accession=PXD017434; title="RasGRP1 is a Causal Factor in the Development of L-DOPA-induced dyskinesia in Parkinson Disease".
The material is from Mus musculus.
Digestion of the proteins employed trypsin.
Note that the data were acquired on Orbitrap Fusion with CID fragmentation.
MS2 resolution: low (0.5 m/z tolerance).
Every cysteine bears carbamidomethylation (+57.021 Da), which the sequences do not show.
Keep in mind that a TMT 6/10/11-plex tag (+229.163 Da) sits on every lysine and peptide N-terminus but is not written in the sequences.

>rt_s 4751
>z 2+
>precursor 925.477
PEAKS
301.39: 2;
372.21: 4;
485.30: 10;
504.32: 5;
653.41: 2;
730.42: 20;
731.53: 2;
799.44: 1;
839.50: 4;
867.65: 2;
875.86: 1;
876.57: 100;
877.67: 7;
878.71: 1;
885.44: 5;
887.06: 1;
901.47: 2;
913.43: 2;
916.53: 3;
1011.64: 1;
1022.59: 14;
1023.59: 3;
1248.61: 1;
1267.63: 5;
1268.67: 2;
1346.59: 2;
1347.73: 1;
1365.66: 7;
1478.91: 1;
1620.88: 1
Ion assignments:
m/z 504.32: y3 +GAK
m/z 730.42: y5 +PE
m/z 1365.66: y12
m/z 372.21: b2 +AA
m/z 485.30: b3 +L
m/z 653.41: b5 +PA
m/z 839.50: b7 +GE
m/z 1346.59: b12
m/z 799.44: y6-98
m/z 913.43: y8-98
m/z 1267.63: y12-98
m/z 1022.59: b10-98
m/z 1248.61: b12-98
m/z 876.57: p-98(2+)
m/z 916.53: p-18(2+)
m/z 731.53: y5 iso1
m/z 1023.59: b10-98 iso1
Rank 1: AALPAGEGGS[Phospho]PEGAK, 0.99
Modified residues: phosphorylation on S10 | Chemical formula: C71[13C]8H131N18[15N]2O28P | Intensity explained: 86% | Order taken from the database: A1-A2, P4-A5, G6-E7, G8-S10, P11-E12, G13-K15